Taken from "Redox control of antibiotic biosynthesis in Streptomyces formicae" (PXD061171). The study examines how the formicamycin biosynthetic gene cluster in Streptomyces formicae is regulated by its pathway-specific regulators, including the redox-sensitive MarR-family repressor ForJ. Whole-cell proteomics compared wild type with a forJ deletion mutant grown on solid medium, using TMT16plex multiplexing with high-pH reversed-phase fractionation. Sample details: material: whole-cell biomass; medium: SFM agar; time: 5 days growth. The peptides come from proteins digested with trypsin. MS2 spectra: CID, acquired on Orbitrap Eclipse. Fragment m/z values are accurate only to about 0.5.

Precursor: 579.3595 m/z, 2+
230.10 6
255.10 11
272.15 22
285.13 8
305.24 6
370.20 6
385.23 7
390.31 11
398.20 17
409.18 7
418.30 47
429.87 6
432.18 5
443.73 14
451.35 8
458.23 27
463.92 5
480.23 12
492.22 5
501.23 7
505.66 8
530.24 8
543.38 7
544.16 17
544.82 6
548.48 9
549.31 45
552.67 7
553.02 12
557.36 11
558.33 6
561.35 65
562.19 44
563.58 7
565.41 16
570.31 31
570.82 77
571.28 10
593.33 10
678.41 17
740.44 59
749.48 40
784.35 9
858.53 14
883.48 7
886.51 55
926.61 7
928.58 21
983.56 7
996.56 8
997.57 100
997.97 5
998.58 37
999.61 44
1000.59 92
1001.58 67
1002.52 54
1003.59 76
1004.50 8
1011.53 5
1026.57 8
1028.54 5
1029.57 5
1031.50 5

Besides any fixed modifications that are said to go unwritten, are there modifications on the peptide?
Yes; a TMTpro tag on the N-terminus.

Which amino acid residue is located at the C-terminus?
That is arginine (R).

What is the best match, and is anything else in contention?
[+304.2071]-LFLAHPR, 0.99

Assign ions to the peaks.
255.10 (y2-NH3), 272.15 (y2), 390.31 (a1), 409.18 (y3), 418.30 (b1), 443.73 (b5++), 480.23 (y4), 565.41 (b2), 570.82 (precursor-H2O++), 593.33 (y5), 678.41 (b3), 740.44 (y6), 749.48 (b4), 858.53 (a5), 886.51 (b5), 983.56 (b6)

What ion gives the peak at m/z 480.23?
The peak at m/z 480.23 is y4: the last 4 residues (AHPR), charge 1+.

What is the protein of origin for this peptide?
Cyclic nucleotide-binding domain-containing protein (J4032_06685, A0ABY3WFB9), residues 356 to 362; the same sequence is also encoded elsewhere (other genes: 2).

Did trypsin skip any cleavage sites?
Zero.